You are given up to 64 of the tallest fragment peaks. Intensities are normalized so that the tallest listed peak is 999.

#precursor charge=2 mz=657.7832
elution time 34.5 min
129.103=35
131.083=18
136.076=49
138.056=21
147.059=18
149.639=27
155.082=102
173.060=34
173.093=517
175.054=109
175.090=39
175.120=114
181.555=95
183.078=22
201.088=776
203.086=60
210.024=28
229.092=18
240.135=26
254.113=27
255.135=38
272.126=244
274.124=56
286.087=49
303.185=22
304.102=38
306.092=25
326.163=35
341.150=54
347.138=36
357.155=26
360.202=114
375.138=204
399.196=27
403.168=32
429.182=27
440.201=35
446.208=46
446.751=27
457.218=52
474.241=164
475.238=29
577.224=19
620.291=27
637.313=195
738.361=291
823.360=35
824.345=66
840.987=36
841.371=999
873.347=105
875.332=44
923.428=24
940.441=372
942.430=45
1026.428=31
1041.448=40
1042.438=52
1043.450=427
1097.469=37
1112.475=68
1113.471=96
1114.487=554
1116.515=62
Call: AEACVCTYNGQR
Confidence: 99%
Runners-up: n/a
Molecular formula: C52H83N17O19S2
Intensity explained: 79%
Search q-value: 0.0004
Organism: Homo sapiens
Precursor neutral mass: 1313.552 Da
Stretches of unproven order: A1-E2
Peaks accounted for:
imm Y	136.08
internal-AC-CO	147.06
a2	173.09
internal-AC	175.05
internal-CV-CO	175.09
y1	175.12
b2-H2O	183.08
b2	201.09
internal-CV	203.09
b3-H2O	254.11
b3	272.13
internal-ACV	274.12
y2	303.19
y3	360.20
b4	375.14
internal-EACV	403.17
y4-NH3	457.22
y4	474.24
b6	577.22
y5-NH3	620.29
y5	637.31
y6	738.36
y7-H2O	823.36
y7-NH3	824.35
y7	841.37
y8	940.44
y9-NH3	1026.43
y9	1043.45
y10-NH3	1097.47
y10	1114.49

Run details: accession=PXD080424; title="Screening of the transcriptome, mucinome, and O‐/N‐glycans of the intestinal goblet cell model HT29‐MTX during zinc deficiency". The specimen is from Homo sapiens. Proteins were subjected to digestion with trypsin. MS instrument: Orbitrap Eclipse | fragmentation: HCD.